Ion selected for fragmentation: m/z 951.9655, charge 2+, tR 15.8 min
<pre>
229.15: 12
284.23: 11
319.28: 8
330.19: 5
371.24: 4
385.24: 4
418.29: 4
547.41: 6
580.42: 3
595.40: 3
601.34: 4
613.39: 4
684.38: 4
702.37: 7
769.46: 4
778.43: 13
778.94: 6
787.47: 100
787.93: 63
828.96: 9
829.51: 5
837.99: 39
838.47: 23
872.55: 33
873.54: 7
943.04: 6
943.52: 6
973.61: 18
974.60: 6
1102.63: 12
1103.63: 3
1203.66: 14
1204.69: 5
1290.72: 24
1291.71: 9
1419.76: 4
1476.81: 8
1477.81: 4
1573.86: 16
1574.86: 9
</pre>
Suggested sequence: VETPGESTETPEVEVTAK (confidence 99%)
Calculated mass: 1901.9106 Da | Backbone bonds with an ion: 12 of 17 | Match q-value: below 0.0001 | Protein match: DNA repair and recombination protein RadA (radA, A9A3M0)
Fragment ions: y(3) 319.28, y(4) 418.29, y(5) 547.41, y(8) 872.55, y(9) 973.61, y(10) 1102.63, y(11) 1203.66, y(12) 1290.72, y(13) 1419.76, y(14) 1476.81, y(15) 1573.86, y(15)^2 787.47, y(16)^2 837.99, b(2) 229.15, b(3) 330.19, b(6) 613.39, y(15)-H2O^2 778.43, y(16)-H2O^2 828.96, b(6)-H2O 595.40, precursor-H2O^2 943.04, y(8) 13C 873.54, y(9) 13C 974.60, y(10) 13C 1103.63, y(11) 13C 1204.69, y(12) 13C 1291.71, y(14) 13C 1477.81, y(15) 13C 1574.86

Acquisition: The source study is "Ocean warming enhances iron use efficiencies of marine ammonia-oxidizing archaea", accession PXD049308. The sample material stems from Nitrosopumilus maritimus SCM1. Recorded for this sample: strain: SCM1; material: whole cells; medium: trace metal clean medium with 1 mM ammonia. For digestion, trypsin was used. Source instrument: Orbitrap Fusion. Fragment tolerance: 0.5 m/z.